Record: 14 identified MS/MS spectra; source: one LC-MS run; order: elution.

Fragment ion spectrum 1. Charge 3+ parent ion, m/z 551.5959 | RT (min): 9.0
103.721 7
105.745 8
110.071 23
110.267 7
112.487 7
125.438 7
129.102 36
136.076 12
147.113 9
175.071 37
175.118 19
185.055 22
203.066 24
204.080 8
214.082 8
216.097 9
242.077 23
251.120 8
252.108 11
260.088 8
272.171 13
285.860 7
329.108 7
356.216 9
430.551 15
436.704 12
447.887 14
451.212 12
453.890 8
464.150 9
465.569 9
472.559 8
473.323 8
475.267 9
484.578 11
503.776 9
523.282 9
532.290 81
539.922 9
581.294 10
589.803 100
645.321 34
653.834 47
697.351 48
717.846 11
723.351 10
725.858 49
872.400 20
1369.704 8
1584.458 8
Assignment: DSGSQDGGHTPSRPVR
Match confidence: 99%
Not ruled out: nothing close
Modified residues: none
Precursor mass error: -0.2 ppm
Share of listed intensity explained: 66%
Order not fixed by the main ion series: D1-S2, H9-T10, P11-V15
Annotation:
110.071  imm. H
175.071  a2
175.118  y1
185.055  b2-H2O
203.066  b2
216.097  int. SQ
242.077  b3-H2O
252.108  int. GGH
260.088  b3
329.108  b4-H2O
356.216  y6++
475.267  y8++
503.776  y9++
523.282  y10-H2O++
532.290  y10++
581.294  y11-NH3++
589.803  y11++
645.321  y12-NH3++
653.834  y12++
697.351  y13++
725.858  y14++

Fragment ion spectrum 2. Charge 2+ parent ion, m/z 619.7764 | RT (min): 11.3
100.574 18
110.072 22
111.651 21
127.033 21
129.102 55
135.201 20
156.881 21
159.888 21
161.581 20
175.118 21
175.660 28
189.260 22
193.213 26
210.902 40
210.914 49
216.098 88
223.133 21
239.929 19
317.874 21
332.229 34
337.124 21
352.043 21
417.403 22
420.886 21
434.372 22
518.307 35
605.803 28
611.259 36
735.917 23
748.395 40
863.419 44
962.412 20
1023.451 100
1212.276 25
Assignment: TNC(cam)DTEWGKK
Match confidence: 99%
Not ruled out: nothing close
Modified residues: carbamidomethylation on C3
Precursor mass error: -1.2 ppm
Share of listed intensity explained: 41%
Order not fixed by the main ion series: T1-N2, T5-E6, G8-K10
Annotation:
129.102  y1-H2O
216.098  b2
332.229  y3
518.307  y4
611.259  precursor-NH3++
748.395  y6
863.419  y7
1023.451  y8

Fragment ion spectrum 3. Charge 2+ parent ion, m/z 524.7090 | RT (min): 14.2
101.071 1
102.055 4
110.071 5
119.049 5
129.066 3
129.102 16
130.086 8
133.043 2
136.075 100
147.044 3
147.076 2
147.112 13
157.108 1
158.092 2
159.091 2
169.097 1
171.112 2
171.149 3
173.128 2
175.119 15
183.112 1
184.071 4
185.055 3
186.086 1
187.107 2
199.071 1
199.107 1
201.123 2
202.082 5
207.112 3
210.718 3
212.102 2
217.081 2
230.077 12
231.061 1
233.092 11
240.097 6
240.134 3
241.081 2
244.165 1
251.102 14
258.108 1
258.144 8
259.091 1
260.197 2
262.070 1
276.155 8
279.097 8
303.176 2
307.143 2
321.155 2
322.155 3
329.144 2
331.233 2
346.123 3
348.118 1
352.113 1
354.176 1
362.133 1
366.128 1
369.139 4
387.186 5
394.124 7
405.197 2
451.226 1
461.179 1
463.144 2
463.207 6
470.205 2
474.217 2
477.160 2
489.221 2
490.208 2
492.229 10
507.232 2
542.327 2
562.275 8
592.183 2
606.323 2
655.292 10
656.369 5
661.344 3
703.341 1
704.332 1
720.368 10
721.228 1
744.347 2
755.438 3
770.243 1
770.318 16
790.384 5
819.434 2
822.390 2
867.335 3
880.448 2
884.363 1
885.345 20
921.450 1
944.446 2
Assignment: YDDYSEEK
Match confidence: 99%
Not ruled out: nothing close
Modified residues: none
Precursor mass error: +0.2 ppm
Share of listed intensity explained: 56%
Order not fixed by the main ion series: none
Annotation:
102.055  imm. E
129.102  y1-H2O
130.086  y1-NH3
136.075  imm. Y
147.112  y1
199.071  int. SE-H2O
217.081  int. SE
231.061  int. DD
241.081  int. EE-H2O
251.102  a2
258.144  y2-H2O
259.091  int. EE
276.155  y2
279.097  b2
346.123  int. SEE
366.128  a3
387.186  y3-H2O
394.124  b3
405.197  y3
474.217  y4-H2O
492.229  y4
655.292  y5
770.318  y6
867.335  y7-H2O
885.345  y7

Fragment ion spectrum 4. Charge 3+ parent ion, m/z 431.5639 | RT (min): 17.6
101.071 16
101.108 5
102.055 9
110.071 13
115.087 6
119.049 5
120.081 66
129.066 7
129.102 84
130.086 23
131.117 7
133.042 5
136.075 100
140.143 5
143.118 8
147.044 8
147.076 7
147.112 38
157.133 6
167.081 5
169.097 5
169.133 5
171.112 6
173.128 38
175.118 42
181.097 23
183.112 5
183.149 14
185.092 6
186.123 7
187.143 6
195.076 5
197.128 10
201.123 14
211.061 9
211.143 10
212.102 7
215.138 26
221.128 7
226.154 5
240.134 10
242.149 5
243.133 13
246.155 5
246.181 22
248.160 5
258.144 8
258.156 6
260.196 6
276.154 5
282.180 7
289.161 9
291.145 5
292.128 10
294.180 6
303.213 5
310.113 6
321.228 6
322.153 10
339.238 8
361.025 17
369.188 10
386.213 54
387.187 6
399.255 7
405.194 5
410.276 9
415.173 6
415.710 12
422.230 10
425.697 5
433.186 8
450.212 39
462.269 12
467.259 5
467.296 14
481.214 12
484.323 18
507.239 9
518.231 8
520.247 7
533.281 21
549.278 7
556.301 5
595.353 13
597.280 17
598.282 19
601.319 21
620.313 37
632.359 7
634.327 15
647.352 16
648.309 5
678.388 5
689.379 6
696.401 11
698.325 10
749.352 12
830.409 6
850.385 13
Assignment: KPLAGQTFQM(ox)R
Match confidence: 99%
Not ruled out: nothing close
Modified residues: oxidation on M10
Precursor mass error: -0.6 ppm
Share of listed intensity explained: 30%
Order not fixed by the main ion series: K1-P2
Annotation:
101.071  imm. Q
101.108  a1
120.081  imm. F
175.118  y1
197.128  b4-NH3++
226.154  b2
242.149  int. LAG
258.156  y2-CH4SO
282.180  int. PLA
321.228  b3-H2O
322.153  y2
339.238  b3
386.213  y3-CH4SO
410.276  b4
433.186  y3-NH3
450.212  y3
467.259  int. PLAGQ
467.296  b5
533.281  y4-CH4SO
595.353  b6
597.280  y4
634.327  y5-CH4SO
678.388  b7-H2O
696.401  b7
698.325  y5

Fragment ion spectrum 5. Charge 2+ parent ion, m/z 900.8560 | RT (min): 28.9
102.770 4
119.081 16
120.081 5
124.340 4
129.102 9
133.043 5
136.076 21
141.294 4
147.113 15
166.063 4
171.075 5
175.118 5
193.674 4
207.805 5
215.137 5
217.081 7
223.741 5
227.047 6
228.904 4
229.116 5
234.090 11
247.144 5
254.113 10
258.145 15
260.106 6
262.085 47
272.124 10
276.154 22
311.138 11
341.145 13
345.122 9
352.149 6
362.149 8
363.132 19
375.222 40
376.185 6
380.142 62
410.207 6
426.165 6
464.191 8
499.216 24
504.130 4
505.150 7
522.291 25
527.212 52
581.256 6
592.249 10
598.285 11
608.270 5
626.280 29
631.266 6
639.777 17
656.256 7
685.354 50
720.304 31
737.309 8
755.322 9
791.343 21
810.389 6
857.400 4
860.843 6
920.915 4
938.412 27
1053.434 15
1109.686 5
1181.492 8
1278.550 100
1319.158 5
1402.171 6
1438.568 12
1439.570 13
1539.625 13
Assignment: TC(cam)TC(cam)PQDFAGAQC(cam)ER
Match confidence: 99%
Not ruled out: nothing close
Modified residues: carbamidomethylation on C2, carbamidomethylation on C4 and carbamidomethylation on C13
Precursor mass error: -2.8 ppm
Share of listed intensity explained: 40%
Order not fixed by the main ion series: T1-C2, G10-A11, C13-E14
Annotation:
120.081  imm. F
133.043  imm. C(cam)
175.118  y1
234.090  a2
262.085  b2
341.145  int. PQD
345.122  b3-H2O
363.132  b3
464.191  y3
505.150  b4-H2O
592.249  y4
631.266  y11-NH3++
639.777  y11++
720.304  y6
791.343  y7
938.412  y8
1053.434  y9
1181.492  y10
1278.550  y11
1438.568  y12
1439.570  y12 13C
1539.625  y13

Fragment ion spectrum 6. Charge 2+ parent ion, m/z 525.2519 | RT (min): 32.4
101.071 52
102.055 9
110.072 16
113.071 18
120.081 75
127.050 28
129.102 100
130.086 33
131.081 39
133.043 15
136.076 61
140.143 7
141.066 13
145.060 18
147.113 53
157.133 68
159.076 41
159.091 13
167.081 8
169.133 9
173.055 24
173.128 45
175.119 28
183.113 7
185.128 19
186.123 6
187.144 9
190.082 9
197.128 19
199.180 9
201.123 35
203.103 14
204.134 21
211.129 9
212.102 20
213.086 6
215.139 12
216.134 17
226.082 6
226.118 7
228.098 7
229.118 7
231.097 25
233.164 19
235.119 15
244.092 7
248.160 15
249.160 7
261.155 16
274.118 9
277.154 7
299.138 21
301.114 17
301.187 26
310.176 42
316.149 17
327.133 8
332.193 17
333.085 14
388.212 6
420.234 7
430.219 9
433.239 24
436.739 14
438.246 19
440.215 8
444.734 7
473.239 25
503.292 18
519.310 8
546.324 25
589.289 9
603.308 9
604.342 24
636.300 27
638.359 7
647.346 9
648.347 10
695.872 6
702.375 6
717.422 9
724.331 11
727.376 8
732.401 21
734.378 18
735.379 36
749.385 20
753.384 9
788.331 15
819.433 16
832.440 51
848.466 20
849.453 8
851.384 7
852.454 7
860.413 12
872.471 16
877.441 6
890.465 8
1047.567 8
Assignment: GDQLYYYK
Match confidence: 99%
Not ruled out: nothing close
Modified residues: none
Precursor mass error: +2.6 ppm
Share of listed intensity explained: 26%
Order not fixed by the main ion series: G1-D2
Annotation:
101.071  imm. Q
129.102  y1-H2O
130.086  y1-NH3
136.076  imm. Y
145.060  a2
147.113  y1
173.055  b2
301.114  b3
310.176  y2
473.239  y3
636.300  y4
749.385  y5
860.413  y6-NH3
877.441  y6

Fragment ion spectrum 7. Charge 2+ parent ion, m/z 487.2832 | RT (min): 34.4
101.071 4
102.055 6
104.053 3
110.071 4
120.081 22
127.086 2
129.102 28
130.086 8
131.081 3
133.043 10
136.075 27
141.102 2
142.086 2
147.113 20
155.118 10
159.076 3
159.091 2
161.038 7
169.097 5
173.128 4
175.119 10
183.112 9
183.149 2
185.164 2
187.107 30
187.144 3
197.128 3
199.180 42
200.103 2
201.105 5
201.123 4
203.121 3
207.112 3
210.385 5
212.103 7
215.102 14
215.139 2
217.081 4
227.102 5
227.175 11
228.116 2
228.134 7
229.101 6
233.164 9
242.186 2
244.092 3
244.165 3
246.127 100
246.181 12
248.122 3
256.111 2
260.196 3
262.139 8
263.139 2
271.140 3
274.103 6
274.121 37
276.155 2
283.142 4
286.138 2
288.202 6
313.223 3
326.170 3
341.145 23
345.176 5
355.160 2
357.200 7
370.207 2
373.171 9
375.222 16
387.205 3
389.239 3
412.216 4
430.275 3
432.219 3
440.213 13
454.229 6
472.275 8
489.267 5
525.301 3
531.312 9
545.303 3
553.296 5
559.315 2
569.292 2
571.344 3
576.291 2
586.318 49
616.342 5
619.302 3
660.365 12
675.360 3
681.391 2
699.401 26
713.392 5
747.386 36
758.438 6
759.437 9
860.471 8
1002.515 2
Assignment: LLSEGVIDK
Match confidence: 99%
Not ruled out: nothing close
Modified residues: none
Precursor mass error: +2.8 ppm
Share of listed intensity explained: 22%
Order not fixed by the main ion series: S3-E4, G5-V6
Annotation:
102.055  imm. E
129.102  y1-H2O
130.086  y1-NH3
147.113  y1
199.180  a2
227.175  b2
262.139  y2
375.222  y3
531.312  y5
747.386  y7
860.471  y8
Probable co-eluting peptide: C(cam)IIPNEVK/2 at m/z 486.76, with y2 246.181, b2 274.121, b3 387.205, y4 489.267, y5 586.318, y6 699.401

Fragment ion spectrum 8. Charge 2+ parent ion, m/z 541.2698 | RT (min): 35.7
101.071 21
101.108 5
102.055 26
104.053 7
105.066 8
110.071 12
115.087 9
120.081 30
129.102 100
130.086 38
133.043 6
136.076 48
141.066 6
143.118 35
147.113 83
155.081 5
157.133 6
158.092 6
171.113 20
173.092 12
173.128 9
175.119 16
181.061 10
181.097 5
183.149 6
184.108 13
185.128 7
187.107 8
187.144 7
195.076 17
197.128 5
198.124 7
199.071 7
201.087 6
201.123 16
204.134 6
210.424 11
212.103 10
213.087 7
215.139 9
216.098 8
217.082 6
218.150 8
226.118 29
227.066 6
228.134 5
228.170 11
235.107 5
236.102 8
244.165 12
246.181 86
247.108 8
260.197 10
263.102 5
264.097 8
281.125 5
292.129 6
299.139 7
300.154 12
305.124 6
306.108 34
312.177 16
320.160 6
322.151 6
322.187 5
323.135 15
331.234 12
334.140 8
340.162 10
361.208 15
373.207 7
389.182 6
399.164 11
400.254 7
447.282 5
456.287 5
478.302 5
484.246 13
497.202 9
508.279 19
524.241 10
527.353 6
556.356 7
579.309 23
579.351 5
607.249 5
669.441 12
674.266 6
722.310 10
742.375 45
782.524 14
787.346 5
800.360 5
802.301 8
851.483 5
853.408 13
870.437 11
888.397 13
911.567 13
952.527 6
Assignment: NPQYAFDVK
Match confidence: 99%
Not ruled out: nothing close
Modified residues: none
Precursor mass error: +1.0 ppm
Share of listed intensity explained: 49%
Order not fixed by the main ion series: none
Annotation:
101.071  imm. Q
101.108  imm. K
120.081  imm. F
129.102  y1-H2O
130.086  y1-NH3
136.076  imm. Y
147.113  y1
184.108  a2
195.076  b2-NH3
212.103  b2
228.170  y2-H2O
246.181  y2
322.151  b3-H2O
323.135  b3-NH3
334.140  int. AFD
340.162  b3
361.208  y3
389.182  int. PQY
484.246  y8++
497.202  int. YAFD
508.279  y4
579.309  y5
722.310  int. PQYAFD
742.375  y6
853.408  y7-NH3
870.437  y7

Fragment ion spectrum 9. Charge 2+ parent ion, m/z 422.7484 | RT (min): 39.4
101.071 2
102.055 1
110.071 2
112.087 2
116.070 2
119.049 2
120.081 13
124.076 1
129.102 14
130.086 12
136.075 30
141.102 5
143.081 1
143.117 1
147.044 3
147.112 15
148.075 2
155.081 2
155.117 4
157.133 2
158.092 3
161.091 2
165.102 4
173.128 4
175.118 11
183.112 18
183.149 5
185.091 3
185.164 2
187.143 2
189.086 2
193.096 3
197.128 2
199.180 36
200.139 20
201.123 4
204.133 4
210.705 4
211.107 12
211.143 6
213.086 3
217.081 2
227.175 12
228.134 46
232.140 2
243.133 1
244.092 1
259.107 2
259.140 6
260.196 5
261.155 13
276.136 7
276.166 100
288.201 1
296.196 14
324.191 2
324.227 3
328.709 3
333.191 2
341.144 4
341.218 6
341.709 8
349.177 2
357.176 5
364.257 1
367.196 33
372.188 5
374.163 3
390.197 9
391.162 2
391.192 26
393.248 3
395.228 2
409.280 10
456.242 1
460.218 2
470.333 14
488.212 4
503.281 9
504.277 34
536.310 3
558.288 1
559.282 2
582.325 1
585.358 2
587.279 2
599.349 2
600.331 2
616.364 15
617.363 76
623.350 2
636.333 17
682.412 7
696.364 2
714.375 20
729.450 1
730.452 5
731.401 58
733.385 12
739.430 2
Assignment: INLLDTR
Match confidence: 99%
Not ruled out: nothing close
Modified residues: none
Precursor mass error: +1.0 ppm
Share of listed intensity explained: 54%
Order not fixed by the main ion series: none
Annotation:
112.087  imm. R-NH3
158.092  y1-NH3
175.118  y1
189.086  int. DT-CO
199.180  int. LL-CO
200.139  a2
211.107  b2-NH3
217.081  int. DT
227.175  int. LL
228.134  b2
259.140  y2-NH3
276.166  y2
324.191  b3-NH3
341.218  b3
374.163  y3-NH3
391.192  y3
456.242  int. NLLD
504.277  y4
599.349  y5-H2O
600.331  y5-NH3
617.363  y5
714.375  y6-NH3
731.401  y6

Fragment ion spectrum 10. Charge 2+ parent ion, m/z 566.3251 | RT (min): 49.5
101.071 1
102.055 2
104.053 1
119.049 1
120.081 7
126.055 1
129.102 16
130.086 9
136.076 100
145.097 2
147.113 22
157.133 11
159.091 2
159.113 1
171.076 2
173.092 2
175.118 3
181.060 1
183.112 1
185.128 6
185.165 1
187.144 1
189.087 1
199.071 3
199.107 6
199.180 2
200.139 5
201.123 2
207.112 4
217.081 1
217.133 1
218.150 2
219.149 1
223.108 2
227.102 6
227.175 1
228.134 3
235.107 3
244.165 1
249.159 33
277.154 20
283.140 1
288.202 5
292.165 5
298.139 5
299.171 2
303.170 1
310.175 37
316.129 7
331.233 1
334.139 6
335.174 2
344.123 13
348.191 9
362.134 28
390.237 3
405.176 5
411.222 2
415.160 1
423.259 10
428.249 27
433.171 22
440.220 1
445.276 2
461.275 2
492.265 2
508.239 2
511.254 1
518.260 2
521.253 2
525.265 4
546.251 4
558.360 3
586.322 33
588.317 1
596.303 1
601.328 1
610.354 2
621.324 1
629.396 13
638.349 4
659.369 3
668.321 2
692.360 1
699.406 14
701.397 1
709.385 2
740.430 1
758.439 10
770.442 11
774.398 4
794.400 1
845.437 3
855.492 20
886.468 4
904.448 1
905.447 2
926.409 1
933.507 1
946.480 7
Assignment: LYPEALNLAK
Match confidence: 99%
Not ruled out: nothing close
Modified residues: none
Precursor mass error: +1.8 ppm
Share of listed intensity explained: 51%
Order not fixed by the main ion series: L1-Y2
Annotation:
102.055  imm. E
129.102  y1-H2O
130.086  y1-NH3
136.076  imm. Y
147.113  y1
157.133  int. AL-CO
185.128  int. AL
199.107  int. PE-CO
200.139  y2-H2O
201.123  y2-NH3
218.150  y2
227.102  int. PE
228.134  int. LN
249.159  a2
277.154  b2
298.139  int. PEA
299.171  int. ALN
331.233  y3
411.222  int. PEAL
428.249  y8++
445.276  y4
525.265  int. PEALN
558.360  y5
629.396  y6
638.349  int. PEALNL
740.430  y7-H2O
758.439  y7
855.492  y8

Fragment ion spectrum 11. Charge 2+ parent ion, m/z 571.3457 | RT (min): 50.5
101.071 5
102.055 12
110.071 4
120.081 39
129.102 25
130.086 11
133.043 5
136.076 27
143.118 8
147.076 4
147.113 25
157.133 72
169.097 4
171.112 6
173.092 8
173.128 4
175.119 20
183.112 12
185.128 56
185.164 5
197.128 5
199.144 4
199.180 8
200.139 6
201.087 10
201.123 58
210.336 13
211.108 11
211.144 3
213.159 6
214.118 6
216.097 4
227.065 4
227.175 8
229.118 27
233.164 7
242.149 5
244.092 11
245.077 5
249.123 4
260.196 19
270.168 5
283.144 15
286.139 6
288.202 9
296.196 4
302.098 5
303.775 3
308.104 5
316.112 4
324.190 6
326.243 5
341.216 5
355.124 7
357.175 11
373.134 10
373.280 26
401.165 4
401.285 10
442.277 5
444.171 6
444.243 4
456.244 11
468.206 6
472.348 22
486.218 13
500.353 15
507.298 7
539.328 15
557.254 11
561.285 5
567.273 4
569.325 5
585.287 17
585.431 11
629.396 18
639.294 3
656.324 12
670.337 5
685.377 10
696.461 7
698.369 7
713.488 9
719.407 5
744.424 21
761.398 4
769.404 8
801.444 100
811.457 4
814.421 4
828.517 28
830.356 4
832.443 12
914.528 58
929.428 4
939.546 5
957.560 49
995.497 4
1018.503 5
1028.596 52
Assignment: IAEDQIVILK
Match confidence: 99%
Not ruled out: nothing close
Modified residues: none
Precursor mass error: +1.2 ppm
Share of listed intensity explained: 40%
Order not fixed by the main ion series: none
Annotation:
101.071  imm. Q
102.055  imm. E
129.102  y1-H2O
130.086  y1-NH3
147.113  y1
157.133  a2
185.128  b2
260.196  y2
316.112  int. AED
326.243  int. IVI
341.216  int. QIV
355.124  int. EDQ-H2O
357.175  int. DQI
373.134  int. EDQ
373.280  y3
444.171  int. AEDQ
456.244  int. DQIV
472.348  y4
486.218  int. EDQI
557.254  b5
585.431  y5
670.337  b6
696.461  y6-NH3
713.488  y6
769.404  b7
828.517  y7
939.546  y8-H2O
957.560  y8
1028.596  y9

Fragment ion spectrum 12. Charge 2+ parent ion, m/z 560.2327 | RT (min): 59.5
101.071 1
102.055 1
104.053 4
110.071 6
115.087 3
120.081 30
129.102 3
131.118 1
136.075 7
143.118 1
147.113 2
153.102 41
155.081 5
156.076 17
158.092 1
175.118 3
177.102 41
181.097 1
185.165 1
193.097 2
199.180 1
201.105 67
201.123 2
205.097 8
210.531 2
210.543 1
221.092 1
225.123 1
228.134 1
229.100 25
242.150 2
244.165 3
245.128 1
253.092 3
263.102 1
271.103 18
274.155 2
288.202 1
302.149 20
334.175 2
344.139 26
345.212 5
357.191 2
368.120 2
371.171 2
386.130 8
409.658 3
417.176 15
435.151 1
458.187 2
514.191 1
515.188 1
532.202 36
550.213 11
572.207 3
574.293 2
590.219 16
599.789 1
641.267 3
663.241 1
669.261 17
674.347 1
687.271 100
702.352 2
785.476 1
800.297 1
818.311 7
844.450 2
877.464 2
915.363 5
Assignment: GFPMPGFDDH
Match confidence: 99%
Not ruled out: nothing close
Modified residues: none
Precursor mass error: +1.5 ppm
Share of listed intensity explained: 80%
Order not fixed by the main ion series: G1-F2, G6-F7
Annotation:
104.053  imm. M
110.071  imm. H
120.081  imm. F
155.081  int. PG
156.076  y1
177.102  a2
201.105  int. PM-CO
205.097  b2
229.100  int. PM
245.128  int. FP
253.092  y2-H2O
263.102  int. FD
271.103  y2
274.155  a3
302.149  b3
344.139  y6++
368.120  y3-H2O
386.130  y3
409.658  y7++
417.176  int. PGFD
435.151  int. GFDD
458.187  y8++
515.188  y4-H2O
532.202  int. PGFDD
572.207  y5-H2O
590.219  y5
669.261  y6-H2O
687.271  y6
800.297  y7-H2O
818.311  y7
915.363  y8

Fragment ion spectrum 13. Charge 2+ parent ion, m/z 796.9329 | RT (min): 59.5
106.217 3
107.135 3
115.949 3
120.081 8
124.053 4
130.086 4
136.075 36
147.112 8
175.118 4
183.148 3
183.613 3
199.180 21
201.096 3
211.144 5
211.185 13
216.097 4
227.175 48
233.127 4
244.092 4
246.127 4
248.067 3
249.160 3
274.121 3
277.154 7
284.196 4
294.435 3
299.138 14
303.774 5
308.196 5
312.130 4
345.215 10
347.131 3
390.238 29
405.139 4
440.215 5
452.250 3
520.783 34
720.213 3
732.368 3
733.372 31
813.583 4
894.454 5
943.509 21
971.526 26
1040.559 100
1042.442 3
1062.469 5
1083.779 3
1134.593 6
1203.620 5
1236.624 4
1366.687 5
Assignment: ILYYPPIPDSSTVK
Match confidence: 90%
Not ruled out: nothing close
Modified residues: none
Precursor mass error: +0.9 ppm
Share of listed intensity explained: 67%
Order not fixed by the main ion series: P6-I7, P8-V13
Annotation:
130.086  y1-NH3
136.075  imm. Y
147.112  y1
183.148  int. PI-CO
199.180  a2
211.144  int. PI
227.175  b2
249.160  int. LY-CO
277.154  int. LY
308.196  int. PPI
390.238  b3
440.215  int. LYY
520.783  y10++
733.372  y7
943.509  y9
1040.559  y10
1203.620  y11
1366.687  y12

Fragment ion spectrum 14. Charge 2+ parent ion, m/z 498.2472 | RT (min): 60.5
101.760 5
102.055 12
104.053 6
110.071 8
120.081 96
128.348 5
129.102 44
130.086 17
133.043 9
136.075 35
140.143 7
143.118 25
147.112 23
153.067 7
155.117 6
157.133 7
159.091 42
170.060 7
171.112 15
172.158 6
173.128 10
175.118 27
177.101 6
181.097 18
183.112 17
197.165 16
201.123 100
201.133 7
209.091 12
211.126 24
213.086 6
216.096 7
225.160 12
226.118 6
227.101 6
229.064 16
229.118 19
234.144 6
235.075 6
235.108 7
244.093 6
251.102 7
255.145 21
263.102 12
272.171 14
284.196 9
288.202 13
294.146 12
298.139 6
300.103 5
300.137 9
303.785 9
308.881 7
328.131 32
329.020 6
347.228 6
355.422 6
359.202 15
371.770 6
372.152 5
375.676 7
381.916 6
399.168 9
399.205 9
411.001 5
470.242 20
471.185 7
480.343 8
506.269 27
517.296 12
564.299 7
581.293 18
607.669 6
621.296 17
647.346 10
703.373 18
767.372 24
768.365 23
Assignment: DLWSM(ox)LSK
Match confidence: 98%
Not ruled out: nothing close
Modified residues: oxidation on M5
Precursor mass error: +0.5 ppm
Share of listed intensity explained: 30%
Order not fixed by the main ion series: D1-L2, S4-M5
Annotation:
104.053  imm. M
129.102  y1-H2O
130.086  y1-NH3
147.112  y1
159.091  imm. W
201.123  a2
229.118  b2
234.144  y2
347.228  y3
375.676  y6-NH3++
517.296  y5-CH4SO
581.293  y5
703.373  y6-CH4SO
767.372  y6

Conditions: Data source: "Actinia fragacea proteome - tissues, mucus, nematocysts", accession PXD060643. Sample species: Actinia fragacea. Sample details: material: nematocysts; extract: SDT buffer protein extract, trypsin digest. Protein digestion was performed with trypsin. Analysis was carried out on Q Exactive HF.